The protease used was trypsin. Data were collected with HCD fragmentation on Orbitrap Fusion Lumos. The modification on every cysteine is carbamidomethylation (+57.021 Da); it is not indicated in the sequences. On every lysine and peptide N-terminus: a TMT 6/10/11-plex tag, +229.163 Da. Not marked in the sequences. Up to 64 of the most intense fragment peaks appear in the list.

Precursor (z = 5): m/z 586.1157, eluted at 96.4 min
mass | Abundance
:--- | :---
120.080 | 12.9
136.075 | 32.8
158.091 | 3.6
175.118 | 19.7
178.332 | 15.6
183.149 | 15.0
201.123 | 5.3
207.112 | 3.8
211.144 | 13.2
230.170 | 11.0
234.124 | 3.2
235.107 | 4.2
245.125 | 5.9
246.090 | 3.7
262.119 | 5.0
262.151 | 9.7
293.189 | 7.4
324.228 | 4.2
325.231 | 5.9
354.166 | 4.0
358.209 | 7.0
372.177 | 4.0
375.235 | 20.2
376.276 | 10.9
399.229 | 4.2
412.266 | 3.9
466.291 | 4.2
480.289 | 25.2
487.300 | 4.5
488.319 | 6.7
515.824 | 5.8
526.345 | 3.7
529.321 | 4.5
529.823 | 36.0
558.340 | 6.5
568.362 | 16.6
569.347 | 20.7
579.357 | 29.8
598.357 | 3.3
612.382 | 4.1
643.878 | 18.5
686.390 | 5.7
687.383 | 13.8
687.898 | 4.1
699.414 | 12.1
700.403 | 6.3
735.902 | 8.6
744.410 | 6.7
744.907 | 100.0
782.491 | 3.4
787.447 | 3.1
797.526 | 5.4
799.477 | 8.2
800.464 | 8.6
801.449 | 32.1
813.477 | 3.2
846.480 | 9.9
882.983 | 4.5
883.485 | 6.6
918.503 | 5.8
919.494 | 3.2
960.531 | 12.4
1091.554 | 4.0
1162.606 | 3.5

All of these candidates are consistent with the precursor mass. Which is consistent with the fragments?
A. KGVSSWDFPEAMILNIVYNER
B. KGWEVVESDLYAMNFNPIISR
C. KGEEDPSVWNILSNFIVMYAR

(B)

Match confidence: 99%
Peak identities: {"175.118": "y1", "262.151": "y2", "375.235": "y3", "488.319": "y4", "293.189": "y5++", "699.414": "y6", "846.480": "y7", "960.531": "y8", "1162.606": "y10", "480.289": "b4++", "529.823": "b5++", "579.357": "b6++", "643.878": "b7++", "744.907": "b9++", "801.449": "b10++", "882.983": "b11++", "918.503": "b12++", "158.091": "y1-NH3", "245.125": "y2-NH3", "358.209": "y3-NH3", "735.902": "b9-H2O++", "183.149": "internal PI-CO", "201.123": "internal IS", "207.112": "internal YA-CO", "211.144": "internal PI", "234.124": "internal NF-CO", "235.107": "internal YA", "246.090": "internal MN", "262.119": "internal NF", "324.228": "internal PII", "120.080": "immonium F", "136.075": "immonium Y", "230.170": "whole tag", "883.485": "b11++ 13C"}